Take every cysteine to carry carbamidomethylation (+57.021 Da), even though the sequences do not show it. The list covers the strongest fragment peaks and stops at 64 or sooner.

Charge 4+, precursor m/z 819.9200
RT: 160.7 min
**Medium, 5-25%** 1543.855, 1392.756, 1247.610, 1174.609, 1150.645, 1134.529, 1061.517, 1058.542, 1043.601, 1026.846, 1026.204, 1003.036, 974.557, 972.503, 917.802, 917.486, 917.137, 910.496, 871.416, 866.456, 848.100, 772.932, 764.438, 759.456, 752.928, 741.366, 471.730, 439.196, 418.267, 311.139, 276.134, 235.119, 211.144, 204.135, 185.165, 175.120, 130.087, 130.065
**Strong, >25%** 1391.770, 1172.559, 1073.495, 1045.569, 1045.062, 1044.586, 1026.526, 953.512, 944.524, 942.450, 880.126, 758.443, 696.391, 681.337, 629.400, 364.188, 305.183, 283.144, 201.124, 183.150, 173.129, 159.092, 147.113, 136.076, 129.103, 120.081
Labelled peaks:
147.113: y1 +K
204.135: y2 +G
305.183: y3 +T
418.267: y4 +L
1044.586: y11
1391.770: y14 +PHI
696.391: y14++
752.928: y15++ +L
953.512: y19++
1003.036: y20++ +V
681.337: b5
129.103: y1-H2O
130.087: y1-NH3
201.124: y4-NH3++
1172.559: b20-H2O++
439.196: int(YFQ)
120.081: imm F
136.076: imm Y
Ranking:
1. (+42.01)-SIYFQPPSFYVSAQDLPHIENGGVAVLTGK (90%)
Modified residues: acetylation on the N-terminus; Theoretical neutral mass: 3275.6503 Da; Protein: Apoptosis-inducing factor 1, mitochondrial (AIFM1, O95831); Residues: 202-231; Protein's organism: Homo sapiens; Neutral mass: 3275.651 Da

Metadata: Species sampled: Homo sapiens. Sample conditions: run type: fraction series; strain: HEK293; material: cells; dose: 250 µg peptide; fraction: 06. Protease for the digest: trypsin. Fragmentation by HCD.